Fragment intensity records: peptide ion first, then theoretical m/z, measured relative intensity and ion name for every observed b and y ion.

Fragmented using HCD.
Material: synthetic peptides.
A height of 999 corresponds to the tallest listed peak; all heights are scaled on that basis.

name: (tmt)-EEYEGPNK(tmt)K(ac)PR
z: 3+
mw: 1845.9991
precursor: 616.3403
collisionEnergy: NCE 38
Mz: [175.119,272.172,359.213,400.271,442.277,457.293,488.255,505.819,534.330,598.851,651.319,680.383,703.372,744.904,780.361,788.425,836.951,1010.631,1048.479,1067.652,1196.695]
I: [120,190,210,50,70,10,300,130,999,70,180,210,230,160,320,220,150,20,20,40,10]
label: ["y(1)","y(2)","b(1)","y(4)^2","y(3)","y(5)^2","b(2)","y(6)^2","y(7)^2","y(8)^2","b(3)","y(9)^2","b(8)^2","y(10)^2","b(4)","b(9)^2","b(10)^2","y(6)","b(7)","y(7)","y(8)"]

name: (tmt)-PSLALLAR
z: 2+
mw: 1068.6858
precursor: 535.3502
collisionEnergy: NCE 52
Mz: [175.119,246.156,359.240,414.255,472.324,527.339,543.361,598.376,656.445,711.460,743.477]
I: [999,130,70,539,70,909,80,939,40,140,60]
label: ["y(1)","y(2)","y(3)","b(2)","y(4)","b(3)","y(5)","b(4)","y(6)","b(5)","y(7)"]

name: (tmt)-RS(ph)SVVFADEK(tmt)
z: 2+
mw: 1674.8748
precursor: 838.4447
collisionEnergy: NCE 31
Mz: [376.276,386.271,505.318,620.345,691.382,739.370,838.439,937.519,985.507,1036.588,1123.620,1171.571]
I: [280,230,579,90,90,20,999,110,30,30,80,30]
label: ["y(1)","b(1)","y(2)","y(3)","y(4)","b(4)","b(5)","y(6)","b(6)","y(7)","y(8)","b(8)"]

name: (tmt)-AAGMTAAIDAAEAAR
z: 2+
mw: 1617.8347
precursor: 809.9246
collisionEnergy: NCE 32
Mz: [175.119,301.207,317.193,372.244,429.266,560.306,588.310,661.354,732.391,803.428,916.512,958.495,1031.539,1059.543,1247.605,1318.642]
I: [222,444,222,333,222,222,999,222,222,222,111,111,333,111,111,111]
label: ["y(1)","b(1)","y(3)","b(2)","b(3)","b(4)","y(6)","b(5)","b(6)","b(7)","b(8)","y(10)","b(9)","y(11)","y(13)","y(14)"]

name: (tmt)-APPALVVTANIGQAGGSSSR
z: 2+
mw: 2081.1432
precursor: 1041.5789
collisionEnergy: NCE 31
Mz: [175.119,301.207,398.260,550.258,566.350,621.295,679.434,778.502,806.375,842.952,877.571,891.479,919.459,978.619,1033.502,1049.656,1104.539,1163.699,1205.587,1276.783,1304.655,1403.724,1516.808,1587.845,1684.898,1781.950]
I: [10,300,40,20,30,20,60,60,70,20,40,999,30,20,60,10,60,20,120,10,140,90,40,20,60,200]
label: ["y(1)","b(1)","b(2)","y(6)","b(4)","y(7)","b(5)","b(6)","y(9)","y(18)^2","b(7)","y(19)^2","y(10)","b(8)","y(11)","b(9)","y(12)","b(10)","y(13)","b(11)","y(14)","y(15)","y(16)","y(17)","y(18)","y(19)"]

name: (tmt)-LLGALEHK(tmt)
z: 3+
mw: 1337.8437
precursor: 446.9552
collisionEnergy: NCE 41
Mz: [257.171,343.254,376.276,456.338,513.360,584.397,642.377,697.481,755.461,826.524,883.520]
I: [350,390,859,250,999,769,90,150,20,60,10]
label: ["y(2)^2","b(1)","y(1)","b(2)","b(3)","b(4)","y(3)","b(5)","y(4)","b(6)","y(6)"]

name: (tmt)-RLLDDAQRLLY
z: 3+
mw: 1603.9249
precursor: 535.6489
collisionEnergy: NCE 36
Mz: [182.081,193.639,250.181,295.165,306.723,364.237,386.271,421.750,457.269,521.298,564.350,599.349,612.439,655.891,692.409,712.433,727.466,763.446,842.493,878.473,913.530,993.500,1041.589,1106.584,1219.668]
I: [213,101,34,90,45,797,67,999,213,247,79,67,22,45,146,34,34,595,34,449,34,123,34,45,34]
label: ["y(1)","b(1)^2","b(2)^2","y(2)","b(3)^2","b(4)^2","b(1)","b(5)^2","b(6)^2","b(7)^2","y(4)","b(8)^2","b(3)","b(9)^2","y(5)","b(10)^2","b(4)","y(6)","b(5)","y(7)","b(6)","y(8)","b(7)","y(9)","y(10)"]

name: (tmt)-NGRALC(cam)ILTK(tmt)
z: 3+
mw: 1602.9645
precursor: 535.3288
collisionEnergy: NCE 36
Mz: [279.172,314.690,344.213,371.232,376.276,451.247,477.323,507.789,564.331,590.407,614.855,630.887,703.492,741.457,863.522,901.488,976.606,1014.572,1047.643,1127.656,1228.703]
I: [210,53,79,79,552,342,999,263,289,841,158,105,289,26,184,26,53,79,79,105,53]
label: ["b(3)^2","b(4)^2","b(1)","b(5)^2","y(1)","b(6)^2","y(2)","b(7)^2","b(8)^2","y(3)","b(9)^2","y(9)^2","y(4)","b(5)","y(5)","b(6)","y(6)","b(7)","y(7)","b(8)","b(9)"]

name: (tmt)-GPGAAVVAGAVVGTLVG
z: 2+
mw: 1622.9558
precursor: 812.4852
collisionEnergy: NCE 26
Mz: [545.329,682.409,781.477,852.514,909.536,980.573,1079.641,1178.709]
I: [300,300,800,600,200,900,999,700]
label: ["y(6)","b(6)","b(7)","b(8)","b(9)","b(10)","b(11)","b(12)"]

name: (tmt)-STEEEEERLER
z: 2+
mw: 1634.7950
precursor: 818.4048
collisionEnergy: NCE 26
Mz: [175.119,304.162,317.202,417.246,547.292,573.347,660.307,676.335,702.389,731.349,805.378,831.432,934.420,960.474,1063.463,1089.517,1461.691]
I: [959,50,60,120,240,400,80,260,270,999,210,170,360,220,450,180,939]
label: ["y(1)","y(2)","b(1)","y(3)","b(3)","y(4)","y(10)^2","b(4)","y(5)","b(10)^2","b(5)","y(6)","b(6)","y(7)","b(7)","y(8)","b(10)"]

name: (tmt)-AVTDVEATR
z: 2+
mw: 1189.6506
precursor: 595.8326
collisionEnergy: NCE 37
Mz: [175.119,276.167,301.207,347.204,400.276,476.246,501.323,575.315,616.350,690.342,715.419,791.389,844.461,890.458,915.498,1016.546]
I: [679,90,569,599,300,60,110,909,999,60,290,130,370,160,140,90]
label: ["y(1)","y(2)","b(1)","y(3)","b(2)","y(4)","b(3)","y(5)","b(4)","y(6)","b(5)","y(7)","b(6)","y(8)","b(7)","b(8)"]

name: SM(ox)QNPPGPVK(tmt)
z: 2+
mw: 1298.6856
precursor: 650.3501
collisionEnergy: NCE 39
Mz: [235.075,363.133,363.739,376.276,412.266,475.344,477.176,572.397,574.229,629.418,726.471,823.524,937.567]
I: [140,80,220,180,999,20,60,200,20,280,519,529,30]
label: ["b(2)","b(3)","y(5)^2","y(1)","y(6)^2","y(2)","b(4)","y(3)","b(5)","y(4)","y(5)","y(6)","y(7)"]

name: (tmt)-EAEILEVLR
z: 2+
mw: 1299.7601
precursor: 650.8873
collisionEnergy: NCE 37
Mz: [175.119,288.203,359.213,387.271,430.250,516.314,559.292,629.398,672.377,742.482,785.461,871.525,914.503,942.562,1013.572,1126.656]
I: [999,90,360,440,150,60,589,110,799,240,500,120,979,400,330,140]
label: ["y(1)","y(2)","b(1)","y(3)","b(2)","y(4)","b(3)","y(5)","b(4)","y(6)","b(5)","y(7)","b(6)","y(8)","b(7)","b(8)"]

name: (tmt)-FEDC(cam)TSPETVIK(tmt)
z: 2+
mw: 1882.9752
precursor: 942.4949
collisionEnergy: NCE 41
Mz: [376.276,377.239,489.360,506.281,588.428,621.308,689.476,781.339,882.386,915.571,969.419,1002.603,1103.651,1195.514,1263.682,1296.562,1395.630,1508.714]
I: [869,330,490,280,160,999,210,240,270,360,410,90,40,170,40,140,40,30]
label: ["y(1)","b(1)","y(2)","b(2)","y(3)","b(3)","y(4)","b(4)","b(5)","y(6)","b(6)","y(7)","y(8)","b(8)","y(9)","b(9)","b(10)","b(11)"]